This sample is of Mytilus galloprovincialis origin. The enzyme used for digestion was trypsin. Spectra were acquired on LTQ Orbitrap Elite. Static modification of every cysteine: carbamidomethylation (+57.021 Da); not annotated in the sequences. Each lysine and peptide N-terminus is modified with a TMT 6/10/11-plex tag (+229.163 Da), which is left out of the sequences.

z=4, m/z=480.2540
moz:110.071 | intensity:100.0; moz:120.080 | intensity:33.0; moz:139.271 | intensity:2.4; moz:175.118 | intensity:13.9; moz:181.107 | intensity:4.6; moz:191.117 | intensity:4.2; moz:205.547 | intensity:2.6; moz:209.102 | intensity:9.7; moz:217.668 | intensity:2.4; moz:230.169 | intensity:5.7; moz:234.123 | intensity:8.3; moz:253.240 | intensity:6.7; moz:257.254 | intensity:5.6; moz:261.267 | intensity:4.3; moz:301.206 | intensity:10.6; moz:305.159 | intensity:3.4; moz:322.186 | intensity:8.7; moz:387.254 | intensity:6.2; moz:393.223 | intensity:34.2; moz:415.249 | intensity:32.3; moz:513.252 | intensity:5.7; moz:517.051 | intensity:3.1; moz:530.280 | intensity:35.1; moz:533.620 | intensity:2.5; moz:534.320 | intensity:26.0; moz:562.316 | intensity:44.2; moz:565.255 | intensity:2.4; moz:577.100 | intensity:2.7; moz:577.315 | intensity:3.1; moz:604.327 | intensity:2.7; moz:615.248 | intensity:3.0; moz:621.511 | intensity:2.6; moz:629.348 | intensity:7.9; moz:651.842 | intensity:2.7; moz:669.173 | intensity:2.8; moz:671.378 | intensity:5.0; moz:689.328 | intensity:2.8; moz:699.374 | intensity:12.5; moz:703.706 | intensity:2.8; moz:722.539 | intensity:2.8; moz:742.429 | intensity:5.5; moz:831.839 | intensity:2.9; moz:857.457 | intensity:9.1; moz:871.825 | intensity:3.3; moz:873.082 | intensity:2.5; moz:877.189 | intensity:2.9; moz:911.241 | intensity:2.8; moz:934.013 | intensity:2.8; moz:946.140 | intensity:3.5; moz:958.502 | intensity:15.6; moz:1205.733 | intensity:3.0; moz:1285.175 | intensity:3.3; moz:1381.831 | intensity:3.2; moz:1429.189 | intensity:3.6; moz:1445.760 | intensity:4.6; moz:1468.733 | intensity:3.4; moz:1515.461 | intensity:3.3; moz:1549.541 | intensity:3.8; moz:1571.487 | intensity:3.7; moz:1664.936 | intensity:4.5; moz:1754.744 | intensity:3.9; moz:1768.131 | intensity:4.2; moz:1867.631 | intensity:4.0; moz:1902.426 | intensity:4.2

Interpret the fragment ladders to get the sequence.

In neutral form, the 4+ precursor at m/z 480.2540 has a mass of 1916.987 Da.

y ladder (C-terminus first), start = water + proton (19.018):
y1 175.118: +156.100 = R
y2 322.186: +147.068 = F
y3 393.223: +71.037 = A
y4 530.280: +137.057 = H
y5 629.348: +99.068 = V
y6 742.429: +113.081 = L/I
y7 857.457: +115.028 = D
y8 958.502: +101.045 = T
From the last y ion to the intact peptide (MH+): 959.49 = an open gap

Series: b; read from: N-terminus; start: a proton (1.007):
b1 301.206: +300.199 = A with the terminal +229.16
b2 415.249: +114.043 = N
b3 562.316: +147.067 = F
b4 699.374: +137.058 = H

Between the cleavages of b 699.374 and y 958.502, by the precursor mass: 261.13 = a mass that would fit F + N

Combined: ANFH[261.13 Da]TDLVHAFR. These steps give only the mass of each gap. Any L could be I.

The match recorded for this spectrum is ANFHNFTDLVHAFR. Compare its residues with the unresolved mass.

Gap 261.13 -> NF (261.111)
Peptide mass: 1916.985 Da (calculated).

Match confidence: 99%
Peaks accounted for: 175.118 y1; 322.186 y2; 393.223 y3; 530.280 y4; 629.348 y5; 742.429 y6; 857.457 y7; 958.502 y8; 301.206 b1; 415.249 b2; 562.316 b3; 699.374 b4; 305.159 y2-NH3; 513.252 y4-NH3; 387.254 a2; 534.320 a3; 671.378 a4; 181.107 internal HA-CO; 209.102 internal HA; 110.071 Imm-H; 120.080 Imm-F; 230.169 whole tag